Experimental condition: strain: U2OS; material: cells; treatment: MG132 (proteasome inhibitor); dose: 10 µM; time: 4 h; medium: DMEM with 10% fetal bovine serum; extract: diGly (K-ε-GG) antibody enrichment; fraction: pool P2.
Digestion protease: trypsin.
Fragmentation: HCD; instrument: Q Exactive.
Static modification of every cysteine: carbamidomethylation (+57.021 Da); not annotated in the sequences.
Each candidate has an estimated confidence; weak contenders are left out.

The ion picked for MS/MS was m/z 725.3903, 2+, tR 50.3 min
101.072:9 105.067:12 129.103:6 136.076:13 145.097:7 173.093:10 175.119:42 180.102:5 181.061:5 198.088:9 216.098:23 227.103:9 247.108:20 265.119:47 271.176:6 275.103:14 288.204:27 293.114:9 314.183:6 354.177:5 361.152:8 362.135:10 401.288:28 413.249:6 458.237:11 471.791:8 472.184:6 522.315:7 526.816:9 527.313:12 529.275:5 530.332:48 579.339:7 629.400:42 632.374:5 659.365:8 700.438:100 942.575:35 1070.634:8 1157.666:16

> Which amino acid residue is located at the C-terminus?
Residue: arginine (R).

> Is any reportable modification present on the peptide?
Yes, the peptide bears a diglycine remnant of ubiquitin on K5.

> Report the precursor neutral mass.
(m/z − 1.00728) × 2 = 1448.766 Da.

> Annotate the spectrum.
175.119 y_1 +R; 288.204 y_2 +L; 401.288 y_3 +I; 530.332 y_4 +E; 629.400 y_5 +V; 700.438 y_6 +A; 942.575 y_7 +K[+114.0429]; 471.791 y_7^2+; 1070.634 y_8 +Q; 1157.666 y_9 +S; 579.339 y_9^2+; 293.114 b_2 +EY; 271.176 y_2-NH3; 526.816 y_8-H2O^2+; 275.103 b_2-H2O; 362.135 b_3-H2O; 265.119 a_2; 198.088 internal SQ-H2O; 216.098 internal SQ; 314.183 internal K[+114.0429]A; 413.249 internal K[+114.0429]AV; 458.237 internal SQK[+114.0429]; 529.275 internal SQK[+114.0429]A; 101.072 imm(Q); 136.076 imm(Y); 527.313 y_8-H2O^2+ isotope

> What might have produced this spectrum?
EYSQK[+114.0429]AVEILR
Match probability: 99%
Competing matches: nothing close

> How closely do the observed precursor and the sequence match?
We calculate m/z 725.3884, so the error is +2.6 ppm.

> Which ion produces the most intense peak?
The ion y_6 accounts for m/z 700.438: the last 6 residues (AVEILR), charge 1+.

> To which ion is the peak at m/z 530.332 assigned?
m/z 530.332: y_4, the last 4 residues (EILR), charge 1+.